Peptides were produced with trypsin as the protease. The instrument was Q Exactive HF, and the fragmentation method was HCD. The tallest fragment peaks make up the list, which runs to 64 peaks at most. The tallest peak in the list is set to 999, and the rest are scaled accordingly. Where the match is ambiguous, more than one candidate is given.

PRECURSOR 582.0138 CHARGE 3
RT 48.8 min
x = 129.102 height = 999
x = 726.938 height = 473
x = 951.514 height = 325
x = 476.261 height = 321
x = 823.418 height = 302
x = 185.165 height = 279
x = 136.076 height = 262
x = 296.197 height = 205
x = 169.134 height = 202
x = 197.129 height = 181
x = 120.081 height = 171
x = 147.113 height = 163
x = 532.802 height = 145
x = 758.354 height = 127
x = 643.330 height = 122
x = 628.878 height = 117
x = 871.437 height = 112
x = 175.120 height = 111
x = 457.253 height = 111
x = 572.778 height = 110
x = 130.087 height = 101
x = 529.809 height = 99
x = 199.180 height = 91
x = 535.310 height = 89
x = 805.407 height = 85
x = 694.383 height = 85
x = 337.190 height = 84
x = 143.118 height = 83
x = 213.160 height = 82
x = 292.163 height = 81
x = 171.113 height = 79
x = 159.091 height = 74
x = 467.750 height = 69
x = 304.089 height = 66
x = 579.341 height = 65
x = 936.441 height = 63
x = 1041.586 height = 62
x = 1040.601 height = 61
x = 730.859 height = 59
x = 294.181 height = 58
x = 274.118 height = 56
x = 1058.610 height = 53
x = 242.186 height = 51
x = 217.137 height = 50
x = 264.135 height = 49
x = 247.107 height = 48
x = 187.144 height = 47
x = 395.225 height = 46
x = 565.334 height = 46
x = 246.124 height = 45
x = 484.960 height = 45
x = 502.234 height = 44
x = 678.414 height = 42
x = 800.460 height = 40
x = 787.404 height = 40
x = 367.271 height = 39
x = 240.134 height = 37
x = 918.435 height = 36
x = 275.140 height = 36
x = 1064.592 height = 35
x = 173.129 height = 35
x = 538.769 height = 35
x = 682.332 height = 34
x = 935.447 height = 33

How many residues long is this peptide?
It has 15 residues.

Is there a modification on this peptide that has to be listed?
No, none to report.

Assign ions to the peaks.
{"y1": 175.120, "y4": 535.310, "y9": 1058.610, "y9^2": 529.809, "y10^2": 579.341, "y11^2": 628.878, "y12^2": 678.414, "y13^2": 726.938, "y13^3": 484.960, "b2": 292.163, "b5^2": 294.181, "y9-H2O": 1040.601, "y9-NH3": 1041.586, "b2-NH3": 275.140, "int. PVV": 296.197, "immonium F": 120.081, "immonium Y": 136.076}

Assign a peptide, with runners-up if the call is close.
YKPVVVPVVIDGFRR (99%)
Probably co-isolated: QYLDWGAGPR/2 at m/z 581.79, with y5 457.253, y6 643.330, y7 758.354, y8 871.437